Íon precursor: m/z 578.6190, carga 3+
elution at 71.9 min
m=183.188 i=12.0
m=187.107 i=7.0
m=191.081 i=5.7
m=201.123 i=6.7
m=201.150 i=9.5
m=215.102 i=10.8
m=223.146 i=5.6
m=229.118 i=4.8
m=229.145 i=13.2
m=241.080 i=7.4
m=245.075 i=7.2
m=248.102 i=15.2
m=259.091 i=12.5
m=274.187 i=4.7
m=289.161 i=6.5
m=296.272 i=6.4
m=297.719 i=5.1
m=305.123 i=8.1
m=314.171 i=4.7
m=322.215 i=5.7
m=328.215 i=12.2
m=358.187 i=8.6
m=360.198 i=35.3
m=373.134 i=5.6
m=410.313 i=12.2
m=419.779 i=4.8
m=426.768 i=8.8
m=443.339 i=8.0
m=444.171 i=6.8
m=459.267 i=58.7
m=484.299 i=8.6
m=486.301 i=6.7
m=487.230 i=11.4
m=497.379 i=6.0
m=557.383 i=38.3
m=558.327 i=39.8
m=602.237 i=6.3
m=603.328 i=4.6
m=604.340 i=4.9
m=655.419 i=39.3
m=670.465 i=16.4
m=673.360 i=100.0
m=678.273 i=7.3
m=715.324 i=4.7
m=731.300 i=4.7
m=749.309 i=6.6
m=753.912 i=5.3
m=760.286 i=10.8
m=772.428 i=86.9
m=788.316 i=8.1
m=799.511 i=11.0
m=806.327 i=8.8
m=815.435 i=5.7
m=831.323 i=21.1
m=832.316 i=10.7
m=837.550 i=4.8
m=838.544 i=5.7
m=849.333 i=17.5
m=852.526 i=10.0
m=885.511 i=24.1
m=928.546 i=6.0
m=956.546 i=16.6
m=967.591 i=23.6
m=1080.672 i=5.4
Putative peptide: (carb)-GFGTDEQAIVDVVANR (prob. 99%)
PTMs: carbamylation on the N-terminus | Chemical formula: C73H116N22O27 | Theoretical neutral mass: 1732.8380 Da | Matched intensity: 49% | Source protein: Annexin A7 (ANXA7, P20073) | Species: Homo sapiens
Fragment annotation: y2 = 289.161, y3 = 360.198, y4 = 459.267, y6 = 673.360, y7 = 772.428, y8 = 885.511, y9 = 956.546, b2 = 248.102, b3 = 305.123, b8 = 849.333, b7-H2O = 760.286, b8-H2O = 831.323, internal-VD-CO = 187.107, internal-VD = 215.102, internal-DE = 245.075, internal-VDV = 314.171, internal-DEQ = 373.134, internal-DEQA = 444.171

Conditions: The sample derives from Homo sapiens. The sample: strain: BT-474; material: cultured breast cancer cells; extract: full proteome, hydrophilic strong anion exchange fractionation; fraction: 12. Digestion: trypsin. Peptides were fragmented with HCD.